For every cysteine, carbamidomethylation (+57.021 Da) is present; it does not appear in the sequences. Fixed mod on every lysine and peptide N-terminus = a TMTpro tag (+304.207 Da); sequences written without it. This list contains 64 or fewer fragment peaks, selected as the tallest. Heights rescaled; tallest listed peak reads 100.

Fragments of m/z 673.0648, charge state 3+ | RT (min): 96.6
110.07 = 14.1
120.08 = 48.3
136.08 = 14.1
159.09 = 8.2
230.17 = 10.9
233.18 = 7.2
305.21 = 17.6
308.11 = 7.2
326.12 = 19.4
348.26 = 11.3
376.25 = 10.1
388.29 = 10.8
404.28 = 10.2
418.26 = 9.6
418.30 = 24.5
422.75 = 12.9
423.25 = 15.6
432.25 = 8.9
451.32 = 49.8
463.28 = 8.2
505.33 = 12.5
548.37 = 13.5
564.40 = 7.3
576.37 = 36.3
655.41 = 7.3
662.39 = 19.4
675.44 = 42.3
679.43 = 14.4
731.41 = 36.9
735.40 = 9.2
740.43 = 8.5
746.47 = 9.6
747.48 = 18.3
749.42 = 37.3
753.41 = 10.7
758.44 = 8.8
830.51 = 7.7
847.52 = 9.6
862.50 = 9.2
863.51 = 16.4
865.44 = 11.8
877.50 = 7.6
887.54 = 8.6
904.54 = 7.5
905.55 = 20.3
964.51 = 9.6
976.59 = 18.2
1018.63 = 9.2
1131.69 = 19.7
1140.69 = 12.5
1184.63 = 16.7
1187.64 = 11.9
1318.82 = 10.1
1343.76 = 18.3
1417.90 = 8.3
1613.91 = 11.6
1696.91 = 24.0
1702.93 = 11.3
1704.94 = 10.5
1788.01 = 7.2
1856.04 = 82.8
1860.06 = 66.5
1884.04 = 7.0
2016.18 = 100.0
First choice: VTAVSDIAEQLLK + a sodium ion in place of a proton (+21.982 Da) (site open)
Certainty: strong
Not ruled out: nothing close
Protein match: Spectrin beta chain, non-erythrocytic 2 (Sptbn2, Q9QWN8)
Residues: 908-920
Species: Rattus norvegicus
Explained peaks:
ion	m/z
y1	451.32
y2	564.40
y7	1140.69
y12	1613.91
b1	404.28
b2	505.33
b3	576.37
b4	675.44
b6	877.50
a3	548.37
whole tag	305.21

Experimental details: The biological source of the sample is Rattus norvegicus. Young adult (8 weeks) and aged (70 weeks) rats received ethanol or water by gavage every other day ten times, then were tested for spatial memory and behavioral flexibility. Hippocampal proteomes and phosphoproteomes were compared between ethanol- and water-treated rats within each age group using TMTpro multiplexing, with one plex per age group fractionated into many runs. Sample conditions: material: hippocampus; time: aged (70 weeks old at start); tmt mix: ethanol gavage and water gavage rats; fraction: 12. The protease here was trypsin. Data were collected on Q Exactive HF.